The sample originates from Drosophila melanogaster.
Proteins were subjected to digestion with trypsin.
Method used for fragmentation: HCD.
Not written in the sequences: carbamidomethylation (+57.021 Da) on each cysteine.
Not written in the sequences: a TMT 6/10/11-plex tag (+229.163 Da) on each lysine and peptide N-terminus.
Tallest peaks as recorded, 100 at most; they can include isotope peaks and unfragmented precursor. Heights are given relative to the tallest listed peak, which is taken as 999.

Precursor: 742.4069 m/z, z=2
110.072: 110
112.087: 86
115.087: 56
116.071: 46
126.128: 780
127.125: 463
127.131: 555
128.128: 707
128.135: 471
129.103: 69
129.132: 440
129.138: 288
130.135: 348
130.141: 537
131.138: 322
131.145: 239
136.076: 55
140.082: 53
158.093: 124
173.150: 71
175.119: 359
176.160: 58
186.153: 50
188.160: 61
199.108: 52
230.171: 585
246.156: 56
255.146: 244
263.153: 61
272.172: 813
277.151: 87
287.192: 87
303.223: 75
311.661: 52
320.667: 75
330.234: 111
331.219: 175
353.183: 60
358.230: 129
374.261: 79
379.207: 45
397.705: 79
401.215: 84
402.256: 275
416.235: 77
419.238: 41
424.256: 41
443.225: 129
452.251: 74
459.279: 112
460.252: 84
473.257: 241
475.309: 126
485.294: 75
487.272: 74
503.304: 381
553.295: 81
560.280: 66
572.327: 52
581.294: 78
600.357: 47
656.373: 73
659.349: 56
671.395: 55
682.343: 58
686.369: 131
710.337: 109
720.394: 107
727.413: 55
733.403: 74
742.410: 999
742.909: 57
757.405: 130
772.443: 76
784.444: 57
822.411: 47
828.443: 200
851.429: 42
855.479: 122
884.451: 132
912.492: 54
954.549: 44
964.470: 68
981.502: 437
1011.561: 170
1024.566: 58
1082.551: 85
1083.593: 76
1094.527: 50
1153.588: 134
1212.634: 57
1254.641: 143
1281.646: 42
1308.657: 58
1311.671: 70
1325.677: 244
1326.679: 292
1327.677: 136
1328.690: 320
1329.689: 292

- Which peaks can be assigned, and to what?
  175.119 y1 +R | 460.252 y4 +PTS | 656.373 y6 +PV | 727.413 y7 +A | 912.492 y9 +NA | 1011.561 y10 +V | 287.192 b1 +G | 358.230 b2 +A | 473.257 b3 +D | 572.327 b4 +V | 686.369 b5 +N | 757.405 b6 +A | 828.443 b7 +A | 1024.566 b9 +PV | 158.093 y1-NH3 | 443.225 y4-NH3 | 330.234 a2 | 733.403 precursor-H2O++ | 742.410 precursor++ | 112.087 imm. R-NH3 | 230.171 whole tag | 126.128 reporter ion | 127.125 reporter ion | 127.131 reporter ion | 128.128 reporter ion | 128.135 reporter ion | 129.132 reporter ion | 129.138 reporter ion | 130.135 reporter ion | 130.141 reporter ion | 131.138 reporter ion | 131.145 reporter ion | 742.909 precursor++ M+1

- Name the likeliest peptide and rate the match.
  {"GADVNAAPVPTSR": "99%"}